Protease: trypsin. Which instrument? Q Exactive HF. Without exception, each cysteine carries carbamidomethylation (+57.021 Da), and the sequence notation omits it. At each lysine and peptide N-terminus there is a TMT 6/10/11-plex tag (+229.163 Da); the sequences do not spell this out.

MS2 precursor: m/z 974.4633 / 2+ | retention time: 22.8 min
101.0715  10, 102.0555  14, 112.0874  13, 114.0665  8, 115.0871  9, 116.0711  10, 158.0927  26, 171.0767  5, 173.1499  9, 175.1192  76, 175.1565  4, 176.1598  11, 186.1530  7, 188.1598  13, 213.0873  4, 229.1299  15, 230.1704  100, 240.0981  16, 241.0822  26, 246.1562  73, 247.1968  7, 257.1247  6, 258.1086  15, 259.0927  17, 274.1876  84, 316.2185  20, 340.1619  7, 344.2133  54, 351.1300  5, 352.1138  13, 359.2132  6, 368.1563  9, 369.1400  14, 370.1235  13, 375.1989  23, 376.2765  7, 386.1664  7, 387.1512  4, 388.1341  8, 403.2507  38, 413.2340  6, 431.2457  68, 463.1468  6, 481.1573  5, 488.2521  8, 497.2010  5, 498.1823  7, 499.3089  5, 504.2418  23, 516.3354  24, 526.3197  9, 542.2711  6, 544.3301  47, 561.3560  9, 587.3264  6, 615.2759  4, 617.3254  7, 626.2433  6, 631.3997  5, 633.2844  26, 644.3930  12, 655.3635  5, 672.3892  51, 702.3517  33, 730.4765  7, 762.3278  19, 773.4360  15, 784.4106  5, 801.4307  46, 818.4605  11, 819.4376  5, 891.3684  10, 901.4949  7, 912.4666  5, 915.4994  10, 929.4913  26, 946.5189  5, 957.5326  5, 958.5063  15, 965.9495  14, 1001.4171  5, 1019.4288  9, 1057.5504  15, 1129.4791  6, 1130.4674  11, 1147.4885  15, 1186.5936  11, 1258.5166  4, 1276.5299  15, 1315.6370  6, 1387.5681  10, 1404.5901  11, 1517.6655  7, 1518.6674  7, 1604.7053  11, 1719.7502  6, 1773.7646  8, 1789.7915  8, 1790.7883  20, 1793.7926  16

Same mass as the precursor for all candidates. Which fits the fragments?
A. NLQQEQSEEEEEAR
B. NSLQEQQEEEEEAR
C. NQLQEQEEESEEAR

NSLQEQQEEEEEAR, candidate B.

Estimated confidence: very strong
Labelled peaks: 101.0715 (imm. Q); 102.0555 (imm. E); 112.0874 (imm. R-NH3); 158.0927 (y1-NH3+); 175.1192 (y1+); 229.1299 (y2-NH3+); 230.1704 (cleaved tag); 240.0981 (int. QE-H2O); 241.0822 (int. EE-H2O); 246.1562 (y2+); 257.1247 (int. QQ); 258.1086 (int. QE); 259.0927 (int. EE); 316.2185 (a1+); 344.2133 (b1+); 368.1563 (int. QEQ-H2O); 369.1400 (int. QEE-H2O); 370.1235 (int. EEE-H2O); 375.1989 (y3+); 386.1664 (int. QEQ); 387.1512 (int. QEE); 388.1341 (int. EEE); 403.2507 (a2+); 413.2340 (b2-H2O+); 431.2457 (b2+); 504.2418 (y4+); 516.3354 (a3+); 526.3197 (b3-H2O+); 544.3301 (b3+); 615.2759 (y5-H2O+); 633.2844 (y5+); 644.3930 (a4+); 655.3635 (b4-NH3+); 672.3892 (b4+); 762.3278 (y6+); 773.4360 (a5+); 784.4106 (b5-NH3+); 801.4307 (b5+); 891.3684 (y7+); 901.4949 (a6+); 912.4666 (b6-NH3+); 929.4913 (b6+); 965.9495 (precursor-NH3++); 1001.4171 (y8-H2O+); 1019.4288 (y8+); 1057.5504 (b7+); 1129.4791 (y9-H2O+); 1130.4674 (y9-NH3+); 1147.4885 (y9+); 1186.5936 (b8+); 1258.5166 (y10-H2O+); 1276.5299 (y10+); 1315.6370 (b9+); 1387.5681 (y11-NH3+); 1404.5901 (y11+); 1517.6655 (y12+); 1518.6674 (y12+ isotope); 1604.7053 (y13+)